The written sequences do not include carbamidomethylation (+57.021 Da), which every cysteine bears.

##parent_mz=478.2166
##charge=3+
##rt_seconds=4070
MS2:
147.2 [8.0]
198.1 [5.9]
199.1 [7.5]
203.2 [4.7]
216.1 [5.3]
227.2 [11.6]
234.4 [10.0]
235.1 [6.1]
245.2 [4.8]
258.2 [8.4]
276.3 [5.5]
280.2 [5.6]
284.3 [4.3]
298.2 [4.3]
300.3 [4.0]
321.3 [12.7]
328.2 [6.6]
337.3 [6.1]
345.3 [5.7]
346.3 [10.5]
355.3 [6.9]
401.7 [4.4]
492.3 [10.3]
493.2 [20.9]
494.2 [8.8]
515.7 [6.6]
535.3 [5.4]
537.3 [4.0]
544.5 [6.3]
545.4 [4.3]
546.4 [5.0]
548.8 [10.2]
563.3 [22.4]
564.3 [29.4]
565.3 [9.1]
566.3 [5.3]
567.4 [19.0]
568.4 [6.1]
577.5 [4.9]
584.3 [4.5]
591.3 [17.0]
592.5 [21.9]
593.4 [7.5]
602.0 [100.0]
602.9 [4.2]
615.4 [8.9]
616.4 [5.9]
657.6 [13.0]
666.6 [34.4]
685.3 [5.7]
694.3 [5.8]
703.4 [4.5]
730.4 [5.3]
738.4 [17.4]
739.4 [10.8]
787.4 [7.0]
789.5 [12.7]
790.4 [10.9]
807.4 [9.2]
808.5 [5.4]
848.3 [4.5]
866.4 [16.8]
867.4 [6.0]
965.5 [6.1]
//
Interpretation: TEDHYGYVFSSK, probability 0.99
Molecular formula: C65H89N15O22
Calculated mass: 1431.6307 Da
Matched intensity: 45%
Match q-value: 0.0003
From protein: Tryptophan halogenase (B9G79_11820, A0A1Z3N9P8)
Residues: 287-298
Organism: Bdellovibrio bacteriovorus
Assigned peaks: y1 = 147.2, a2 = 203.2, y2 = 234.4, y5(2+) = 284.3, y3 = 321.3, b3-H2O = 328.2, b3 = 346.3, y9(2+) = 544.5, y5 = 567.4, y5 iso1 = 568.4, b10-H2O(2+) = 591.3, y10(2+) = 602.0, y11-H2O(2+) = 657.6, y11(2+) = 666.6, b6-H2O = 685.3, b6 = 703.4, y6 = 730.4, y7 = 787.4, b7 = 866.4, b7 iso1 = 867.4, b8 = 965.5

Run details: Sample details: organism: Bdellovibrio bacteriovorus; material: cells; extract: sucrose gradient top fraction (soluble cytosolic proteins); method: LTQ Orbitrap Velos, CID, 120 min stepped gradient. Proteolytic enzyme: trypsin. Note that fragmentation was by CID. Low-resolution MS/MS; allow 0.5 m/z on fragment masses.